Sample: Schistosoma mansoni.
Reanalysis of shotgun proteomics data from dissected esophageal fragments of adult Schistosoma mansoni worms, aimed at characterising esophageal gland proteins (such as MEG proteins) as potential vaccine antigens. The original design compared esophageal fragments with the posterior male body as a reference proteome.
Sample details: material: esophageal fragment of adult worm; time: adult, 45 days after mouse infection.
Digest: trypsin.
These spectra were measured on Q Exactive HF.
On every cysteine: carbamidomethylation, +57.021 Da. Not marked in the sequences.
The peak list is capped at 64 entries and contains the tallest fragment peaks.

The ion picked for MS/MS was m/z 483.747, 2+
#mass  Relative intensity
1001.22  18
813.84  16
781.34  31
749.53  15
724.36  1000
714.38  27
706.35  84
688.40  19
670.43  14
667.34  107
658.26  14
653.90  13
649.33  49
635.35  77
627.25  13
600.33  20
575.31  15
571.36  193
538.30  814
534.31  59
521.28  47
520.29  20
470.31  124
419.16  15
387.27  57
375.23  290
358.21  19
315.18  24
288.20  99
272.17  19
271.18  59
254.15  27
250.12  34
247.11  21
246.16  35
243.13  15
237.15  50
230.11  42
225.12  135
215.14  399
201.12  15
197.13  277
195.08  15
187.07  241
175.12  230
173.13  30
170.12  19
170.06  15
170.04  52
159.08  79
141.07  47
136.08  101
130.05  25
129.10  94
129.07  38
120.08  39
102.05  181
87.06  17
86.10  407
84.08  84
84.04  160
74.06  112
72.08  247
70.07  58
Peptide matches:
1. ELGEYSLR 99%
Mods: none
Formula: C42H67N11O15
Theoretical neutral mass: 965.4818 Da
Bond coverage: 6 of 7
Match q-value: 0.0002
Precursor neutral mass: 965.479 Da
Explained peaks:
84.04: imm E-H2O
86.10: imm L/I
102.05: a1
136.08: imm Y
159.08: int. GE-CO
173.13: int. SL-CO
175.12: y1
187.07: int. GE
201.12: int. SL
215.14: a2
225.12: b2-H2O
243.13: b2
271.18: y2-NH3
288.20: y2
358.21: y3-NH3
375.23: y3
520.29: y4-H2O
521.28: y4-NH3
538.30: y4
649.33: y5-H2O
667.34: y5
706.35: y6-H2O
724.36: y6
Apparently also in the isolation window: TQKLENVTM(+15.99)VLR (3+), giving b2 230.11, y3 387.27, y4 534.31, b5 600.33, y5 635.35, b6 714.38